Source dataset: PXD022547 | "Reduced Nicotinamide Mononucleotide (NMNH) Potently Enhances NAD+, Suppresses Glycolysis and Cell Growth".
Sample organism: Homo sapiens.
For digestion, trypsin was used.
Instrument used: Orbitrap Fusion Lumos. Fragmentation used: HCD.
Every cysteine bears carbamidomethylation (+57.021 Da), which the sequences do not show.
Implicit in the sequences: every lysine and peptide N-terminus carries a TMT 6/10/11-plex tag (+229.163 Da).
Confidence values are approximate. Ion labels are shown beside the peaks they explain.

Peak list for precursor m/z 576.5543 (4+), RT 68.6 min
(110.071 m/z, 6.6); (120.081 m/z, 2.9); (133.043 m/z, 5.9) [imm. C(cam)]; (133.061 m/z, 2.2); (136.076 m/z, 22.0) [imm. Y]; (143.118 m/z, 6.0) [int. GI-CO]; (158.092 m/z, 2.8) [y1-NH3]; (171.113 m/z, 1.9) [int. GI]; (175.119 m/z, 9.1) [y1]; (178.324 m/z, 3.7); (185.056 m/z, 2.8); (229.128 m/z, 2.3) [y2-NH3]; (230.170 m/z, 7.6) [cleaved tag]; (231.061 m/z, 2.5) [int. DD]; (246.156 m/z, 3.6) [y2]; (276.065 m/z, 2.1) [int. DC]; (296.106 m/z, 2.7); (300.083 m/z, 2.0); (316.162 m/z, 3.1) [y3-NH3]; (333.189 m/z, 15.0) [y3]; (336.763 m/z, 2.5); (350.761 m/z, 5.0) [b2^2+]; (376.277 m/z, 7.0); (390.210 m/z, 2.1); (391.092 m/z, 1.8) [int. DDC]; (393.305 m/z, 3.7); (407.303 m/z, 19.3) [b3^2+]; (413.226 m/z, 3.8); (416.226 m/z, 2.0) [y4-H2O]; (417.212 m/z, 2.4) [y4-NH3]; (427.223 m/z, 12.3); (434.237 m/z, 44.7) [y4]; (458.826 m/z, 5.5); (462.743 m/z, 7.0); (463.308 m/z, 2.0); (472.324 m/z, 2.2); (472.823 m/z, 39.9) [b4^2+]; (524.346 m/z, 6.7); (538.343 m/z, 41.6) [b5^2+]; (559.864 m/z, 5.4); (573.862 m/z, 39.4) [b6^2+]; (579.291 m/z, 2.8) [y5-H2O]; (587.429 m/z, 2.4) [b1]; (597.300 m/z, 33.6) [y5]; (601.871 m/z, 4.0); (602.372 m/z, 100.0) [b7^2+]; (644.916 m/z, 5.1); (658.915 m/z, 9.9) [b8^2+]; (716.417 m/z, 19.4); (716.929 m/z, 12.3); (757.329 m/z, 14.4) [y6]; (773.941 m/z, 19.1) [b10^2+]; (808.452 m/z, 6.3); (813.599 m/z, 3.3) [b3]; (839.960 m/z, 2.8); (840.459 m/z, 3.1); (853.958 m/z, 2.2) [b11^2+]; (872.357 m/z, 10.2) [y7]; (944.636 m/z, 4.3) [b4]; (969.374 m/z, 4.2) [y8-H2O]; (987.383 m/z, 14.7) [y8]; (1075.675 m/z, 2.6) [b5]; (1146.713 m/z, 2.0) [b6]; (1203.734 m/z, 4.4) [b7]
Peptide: KLLMMAGIDDCYTSAR (99%)
Modified residues: only the fixed ones
Molecular formula: C93[13C]8H169N23[15N]2O29S3
Calculated monoisotopic mass: 2302.1889 Da
Intensity explained: 79%
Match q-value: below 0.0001
Measured neutral mass: 2302.188 Da
Residues the ladder does not order: none